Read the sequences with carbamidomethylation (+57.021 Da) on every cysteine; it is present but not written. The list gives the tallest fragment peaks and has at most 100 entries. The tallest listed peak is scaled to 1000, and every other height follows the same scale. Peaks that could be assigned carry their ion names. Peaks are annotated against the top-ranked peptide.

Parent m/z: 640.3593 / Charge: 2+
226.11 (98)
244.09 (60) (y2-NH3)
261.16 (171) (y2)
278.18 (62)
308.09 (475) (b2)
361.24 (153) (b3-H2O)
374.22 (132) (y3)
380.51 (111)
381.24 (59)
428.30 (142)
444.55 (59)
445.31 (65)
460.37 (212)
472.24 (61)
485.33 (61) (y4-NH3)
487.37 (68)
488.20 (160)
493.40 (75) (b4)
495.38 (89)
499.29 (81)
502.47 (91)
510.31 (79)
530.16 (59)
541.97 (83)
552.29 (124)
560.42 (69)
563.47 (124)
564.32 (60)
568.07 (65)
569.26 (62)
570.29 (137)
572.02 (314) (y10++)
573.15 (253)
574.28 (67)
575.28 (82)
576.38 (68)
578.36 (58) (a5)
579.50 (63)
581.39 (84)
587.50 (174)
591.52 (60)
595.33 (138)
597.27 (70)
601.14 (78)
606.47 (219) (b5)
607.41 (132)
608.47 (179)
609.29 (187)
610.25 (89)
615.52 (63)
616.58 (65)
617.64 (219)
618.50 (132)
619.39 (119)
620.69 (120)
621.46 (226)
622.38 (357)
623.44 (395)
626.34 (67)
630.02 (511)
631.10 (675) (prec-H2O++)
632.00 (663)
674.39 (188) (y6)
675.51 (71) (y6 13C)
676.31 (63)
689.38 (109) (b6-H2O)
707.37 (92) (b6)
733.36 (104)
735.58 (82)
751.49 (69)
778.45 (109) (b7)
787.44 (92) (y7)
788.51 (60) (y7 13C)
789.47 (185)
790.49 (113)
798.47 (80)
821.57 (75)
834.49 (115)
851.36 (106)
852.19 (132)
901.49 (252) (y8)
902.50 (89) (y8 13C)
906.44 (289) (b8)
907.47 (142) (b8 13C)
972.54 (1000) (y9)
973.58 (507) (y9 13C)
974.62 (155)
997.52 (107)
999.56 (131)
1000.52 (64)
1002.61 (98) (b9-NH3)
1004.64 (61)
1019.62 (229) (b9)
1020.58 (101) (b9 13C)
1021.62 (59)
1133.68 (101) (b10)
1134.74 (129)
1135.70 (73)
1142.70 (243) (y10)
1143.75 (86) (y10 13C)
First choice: HK[Acetyl]ANLTAQINK
Confidence in the match: 99%
Other possibilities: none close
Elemental formula: C55H94N18O17
Theoretical neutral mass: 1278.7044 Da
Error: -0.3 ppm
Bonds covered: 10 of 10
Neutral mass: 1278.704 Da
Order taken from the database: none

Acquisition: enzyme=trypsin. The peptide ions were fragmented by CID; the mass spectrometer was LTQ Orbitrap Elite. Fragment masses are of low resolution, good to about 0.5 m/z.